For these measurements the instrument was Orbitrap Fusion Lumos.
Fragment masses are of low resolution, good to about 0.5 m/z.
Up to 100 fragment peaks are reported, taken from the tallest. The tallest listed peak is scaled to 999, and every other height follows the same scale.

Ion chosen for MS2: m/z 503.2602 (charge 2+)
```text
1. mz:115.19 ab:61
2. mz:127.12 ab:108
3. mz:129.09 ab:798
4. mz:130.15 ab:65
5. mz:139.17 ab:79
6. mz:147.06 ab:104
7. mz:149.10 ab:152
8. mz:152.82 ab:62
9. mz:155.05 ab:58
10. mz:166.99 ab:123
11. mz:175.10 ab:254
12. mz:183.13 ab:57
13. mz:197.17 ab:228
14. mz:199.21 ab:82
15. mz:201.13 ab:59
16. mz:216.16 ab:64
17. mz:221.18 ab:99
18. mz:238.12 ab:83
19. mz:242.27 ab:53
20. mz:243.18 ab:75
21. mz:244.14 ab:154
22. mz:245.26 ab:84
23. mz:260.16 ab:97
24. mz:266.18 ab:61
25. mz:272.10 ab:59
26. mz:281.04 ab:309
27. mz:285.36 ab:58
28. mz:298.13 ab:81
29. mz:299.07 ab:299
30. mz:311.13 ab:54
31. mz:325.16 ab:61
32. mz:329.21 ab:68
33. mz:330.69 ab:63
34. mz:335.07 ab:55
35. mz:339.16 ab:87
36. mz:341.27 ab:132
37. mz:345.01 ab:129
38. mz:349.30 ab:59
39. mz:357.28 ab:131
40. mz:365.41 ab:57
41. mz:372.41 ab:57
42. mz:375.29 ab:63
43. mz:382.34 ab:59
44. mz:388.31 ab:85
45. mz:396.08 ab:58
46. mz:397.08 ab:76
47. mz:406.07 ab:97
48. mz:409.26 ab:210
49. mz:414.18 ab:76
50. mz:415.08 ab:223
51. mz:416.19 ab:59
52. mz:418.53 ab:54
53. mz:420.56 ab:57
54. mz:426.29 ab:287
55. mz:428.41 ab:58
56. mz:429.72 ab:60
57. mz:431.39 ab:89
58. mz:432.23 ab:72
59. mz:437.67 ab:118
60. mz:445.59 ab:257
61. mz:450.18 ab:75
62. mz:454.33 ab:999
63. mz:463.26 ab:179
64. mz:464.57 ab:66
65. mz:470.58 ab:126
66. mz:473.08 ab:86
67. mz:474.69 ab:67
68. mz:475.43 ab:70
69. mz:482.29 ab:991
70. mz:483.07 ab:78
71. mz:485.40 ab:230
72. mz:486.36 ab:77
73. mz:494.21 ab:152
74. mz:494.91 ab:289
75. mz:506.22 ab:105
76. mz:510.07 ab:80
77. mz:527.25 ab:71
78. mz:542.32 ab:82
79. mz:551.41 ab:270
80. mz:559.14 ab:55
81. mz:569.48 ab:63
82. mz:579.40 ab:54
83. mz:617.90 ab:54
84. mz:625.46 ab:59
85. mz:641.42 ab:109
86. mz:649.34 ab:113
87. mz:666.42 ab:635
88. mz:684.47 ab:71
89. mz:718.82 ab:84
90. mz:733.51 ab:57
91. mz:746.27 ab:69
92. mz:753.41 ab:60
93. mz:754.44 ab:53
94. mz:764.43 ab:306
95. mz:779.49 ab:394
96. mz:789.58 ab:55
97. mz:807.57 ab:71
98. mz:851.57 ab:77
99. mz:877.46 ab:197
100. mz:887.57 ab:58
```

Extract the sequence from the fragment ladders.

Since the precursor at m/z 503.2602 has charge 2+, its neutral mass is 1004.506 Da.

y series read C-terminus first; origin at water plus a proton (19.018):
y1 175.10: +156.08 = R
y ion 482.29: +307.19 = possibly C(+57.02) + F, or C(+57.02) + M(+15.99)
y ion 649.34: +167.05 = an unread stretch
y ion 764.43: +115.09 = D
y ion 877.46: +113.03 = L/I
Delta (MH+ - last y): 128.05 = K/Q

b ladder (N-terminus first), start = proton (1.007):
b2 242.27: +241.26 = possibly K/Q + L/I
b3 357.28: +115.01 = D

Sequence with mass gaps: (K/Q)LD<gap 167.05><gap 307.19>R. Each L may be isoleucine.

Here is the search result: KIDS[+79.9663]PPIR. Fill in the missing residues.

167.05: S[+79.9663], 166.998 by calculation
307.19: PPI, 307.190 by calculation
The whole peptide comes to 1004.506 Da, against 1004.506 measured.

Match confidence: confident, 99%
Marked peaks:
175.10,y1
482.29,y4
649.34,y5
764.43,y6
877.46,y7
242.27,b2
357.28,b3
551.41,y5-H3PO4
666.42,y6-H3PO4
746.27,y6-H2O
779.49,y7-H3PO4
339.16,b3-H2O
426.29,b4-H3PO4
506.22,b4-H2O
733.51,b7-H3PO4
329.21,a3
454.33,precursor-H3PO4^2
494.21,precursor-H2O^2